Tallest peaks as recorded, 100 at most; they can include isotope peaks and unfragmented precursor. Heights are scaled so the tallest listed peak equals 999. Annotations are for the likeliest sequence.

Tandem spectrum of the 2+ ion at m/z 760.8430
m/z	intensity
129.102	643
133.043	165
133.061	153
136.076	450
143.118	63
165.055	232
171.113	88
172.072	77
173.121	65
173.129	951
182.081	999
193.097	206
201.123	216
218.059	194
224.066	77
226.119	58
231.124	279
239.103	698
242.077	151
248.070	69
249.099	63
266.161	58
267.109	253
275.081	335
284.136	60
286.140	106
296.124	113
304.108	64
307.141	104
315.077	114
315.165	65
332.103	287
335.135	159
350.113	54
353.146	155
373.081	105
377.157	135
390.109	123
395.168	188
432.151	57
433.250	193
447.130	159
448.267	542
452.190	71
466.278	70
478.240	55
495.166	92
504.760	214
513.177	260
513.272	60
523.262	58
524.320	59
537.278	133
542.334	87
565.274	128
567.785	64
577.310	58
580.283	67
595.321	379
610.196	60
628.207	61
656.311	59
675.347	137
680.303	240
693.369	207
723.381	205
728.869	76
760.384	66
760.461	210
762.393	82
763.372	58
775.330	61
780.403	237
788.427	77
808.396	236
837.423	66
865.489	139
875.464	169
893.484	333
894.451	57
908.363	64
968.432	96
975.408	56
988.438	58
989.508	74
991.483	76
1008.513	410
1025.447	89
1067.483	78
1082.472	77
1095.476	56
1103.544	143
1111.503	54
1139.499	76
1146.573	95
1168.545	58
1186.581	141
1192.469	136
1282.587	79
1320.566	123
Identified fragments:
mz,ion
182.081,y1 +Y
239.103,y2 +G
296.124,y3 +G
353.146,y4 +G
513.177,y5 +C[Carbamidomethyl]
628.207,y6 +D
1192.469,y11
1320.566,y12 +K
201.123,b2 +TV
466.278,b4 +KH
595.321,b5 +E
723.381,b6 +Q
780.403,b7 +G
893.484,b8 +I
1008.513,b9 +D
504.760,b9^2+
1168.545,b10 +C[Carbamidomethyl]
1282.587,b12 +GG
335.135,y4-H2O
610.196,y6-H2O
908.363,y9-H2O
448.267,b4-H2O
577.310,b5-H2O
763.372,b7-NH3
991.483,b9-NH3
173.129,a2
865.489,a8
143.118,internal GI-CO
171.113,internal GI
172.072,internal GGG
218.059,internal C[Carbamidomethyl]G
249.099,internal HE-H2O
266.161,internal KH
267.109,internal HE
275.081,internal C[Carbamidomethyl]GG
286.140,internal GID
332.103,internal C[Carbamidomethyl]GGG
377.157,internal HEQ-H2O
390.109,internal DC[Carbamidomethyl]GG
395.168,internal HEQ
452.190,internal HEQG
523.262,internal KHEQ
133.043,immonium C(cam)
136.076,immonium Y
Ranked matches:
- TVKHEQGIDC[Carbamidomethyl]GGGY (very high, 99%)
PTMs: carbamidomethylation on C10; Formula: C63H97N19O23S; Monoisotopic mass: 1519.6725 Da; Mass error: -0.7 ppm; Organism: Caenorhabditis elegans; Precursor neutral mass: 1519.671 Da; Residues whose order the peaks leave open: T1-V2

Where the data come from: Sample species: Caenorhabditis elegans. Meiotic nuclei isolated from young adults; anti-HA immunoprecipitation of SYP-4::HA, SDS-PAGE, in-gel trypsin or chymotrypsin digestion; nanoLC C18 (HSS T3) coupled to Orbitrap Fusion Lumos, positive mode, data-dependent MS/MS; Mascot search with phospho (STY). Protease for the digest: chymotrypsin.